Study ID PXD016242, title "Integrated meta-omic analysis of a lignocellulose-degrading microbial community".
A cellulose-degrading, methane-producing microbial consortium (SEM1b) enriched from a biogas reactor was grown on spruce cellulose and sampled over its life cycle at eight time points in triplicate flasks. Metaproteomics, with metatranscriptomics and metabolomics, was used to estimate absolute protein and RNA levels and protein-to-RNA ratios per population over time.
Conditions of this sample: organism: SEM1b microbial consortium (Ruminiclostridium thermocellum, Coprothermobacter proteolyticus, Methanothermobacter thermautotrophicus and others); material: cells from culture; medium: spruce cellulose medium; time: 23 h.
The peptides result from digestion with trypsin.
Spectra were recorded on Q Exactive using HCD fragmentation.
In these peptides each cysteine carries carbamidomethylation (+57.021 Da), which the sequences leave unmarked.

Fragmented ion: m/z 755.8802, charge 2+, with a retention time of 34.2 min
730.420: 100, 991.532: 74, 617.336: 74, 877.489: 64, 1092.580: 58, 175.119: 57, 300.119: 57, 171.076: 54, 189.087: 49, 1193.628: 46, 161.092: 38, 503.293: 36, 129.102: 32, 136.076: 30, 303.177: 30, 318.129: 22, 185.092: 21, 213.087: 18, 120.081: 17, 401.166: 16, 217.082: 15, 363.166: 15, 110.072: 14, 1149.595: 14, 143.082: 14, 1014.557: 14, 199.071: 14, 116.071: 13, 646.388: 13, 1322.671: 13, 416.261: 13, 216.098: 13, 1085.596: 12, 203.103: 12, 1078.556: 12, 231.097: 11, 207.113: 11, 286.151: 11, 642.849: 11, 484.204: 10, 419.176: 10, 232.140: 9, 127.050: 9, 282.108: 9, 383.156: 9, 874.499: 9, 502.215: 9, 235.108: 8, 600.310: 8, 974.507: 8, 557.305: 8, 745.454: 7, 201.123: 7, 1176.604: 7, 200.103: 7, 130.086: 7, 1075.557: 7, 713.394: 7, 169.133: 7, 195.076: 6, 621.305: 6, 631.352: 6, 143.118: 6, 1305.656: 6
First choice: TSETTNFLNSIQR (prob. 0.99)
Theoretical neutral mass: 1509.7423 Da; Mass error: +2.3 ppm; Share of listed intensity explained: 76%; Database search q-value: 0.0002; Order taken from the database: T1-S2
Matched peaks: 175.119 -> y_1 | 303.177 -> y_2 | 416.261 -> y_3 | 503.293 -> y_4 | 617.336 -> y_5 | 730.420 -> y_6 | 877.489 -> y_7 | 991.532 -> y_8 | 1092.580 -> y_9 | 1193.628 -> y_10 | 1322.671 -> y_11 | 189.087 -> b_2 | 318.129 -> b_3 | 419.176 -> b_4 | 286.151 -> y_2-NH3 | 600.310 -> y_5-NH3 | 713.394 -> y_6-NH3 | 974.507 -> y_8-NH3 | 1075.557 -> y_9-NH3 | 1176.604 -> y_10-NH3 | 171.076 -> b_2-H2O | 300.119 -> b_3-H2O | 401.166 -> b_4-H2O | 502.215 -> b_5-H2O | 161.092 -> a_2 | 185.092 -> int(TT-H2O) | 199.071 -> int(SE-H2O) | 201.123 -> int(SI) | 203.103 -> int(TT) | 213.087 -> int(ET-H2O) | 216.098 -> int(TN) | 217.082 -> int(SE) | 231.097 -> int(ET) | 363.166 -> int(TNF) | 120.081 -> immonium F